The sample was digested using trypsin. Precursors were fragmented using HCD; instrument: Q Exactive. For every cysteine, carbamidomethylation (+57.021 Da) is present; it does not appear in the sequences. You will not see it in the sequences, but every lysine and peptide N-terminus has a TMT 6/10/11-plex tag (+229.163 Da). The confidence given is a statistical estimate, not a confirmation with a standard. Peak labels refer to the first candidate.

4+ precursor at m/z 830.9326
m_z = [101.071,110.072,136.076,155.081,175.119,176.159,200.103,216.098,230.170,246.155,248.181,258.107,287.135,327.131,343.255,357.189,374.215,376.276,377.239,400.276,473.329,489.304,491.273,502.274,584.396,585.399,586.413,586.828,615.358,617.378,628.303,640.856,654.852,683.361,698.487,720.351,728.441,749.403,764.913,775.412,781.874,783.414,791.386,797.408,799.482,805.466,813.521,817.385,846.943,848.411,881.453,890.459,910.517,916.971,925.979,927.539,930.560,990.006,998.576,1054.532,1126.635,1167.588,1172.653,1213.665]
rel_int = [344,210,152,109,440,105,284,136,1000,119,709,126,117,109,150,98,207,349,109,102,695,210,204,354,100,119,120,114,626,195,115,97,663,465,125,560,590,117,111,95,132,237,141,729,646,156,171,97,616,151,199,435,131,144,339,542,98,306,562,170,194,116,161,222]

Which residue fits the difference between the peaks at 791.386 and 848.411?
Peak-to-peak difference 57.025; matches glycine (G), residue mass 57.021.

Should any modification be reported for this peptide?
Yes. Modification(s): oxidation on M13.

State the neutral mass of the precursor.
That works out to 3319.701 Da: (m/z − 1.00728) × 4.

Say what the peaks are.
175.119 = y1, 246.155 = y2, 374.215 = y3, 502.274 = y4, 615.358 = y5, 728.441 = y6, 799.482 = y7, 927.539 = y8, 998.576 = y9, 1126.635 = y10, 1213.665 = y11, 377.239 = b1, 720.351 = b6, 791.386 = b7, 848.411 = b8, 797.408 = b13(2+), 846.943 = b14(2+), 890.459 = b15(2+), 925.979 = b16(2+), 990.006 = b17(2+), 1054.532 = b18(2+), 357.189 = y3-NH3, 910.517 = y8-NH3, 881.453 = b15-H2O(2+), 916.971 = b16-H2O(2+), 155.081 = int. GP, 200.103 = int. AQ, 216.098 = int. SQ, 258.107 = int. QE, 287.135 = int. SAQ, 101.071 = immonium Q, 230.170 = cleaved tag

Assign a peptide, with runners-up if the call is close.
FGGGGDAGSKGPM[Oxidation]VSAQESQAQAILQQAR, very high, 99%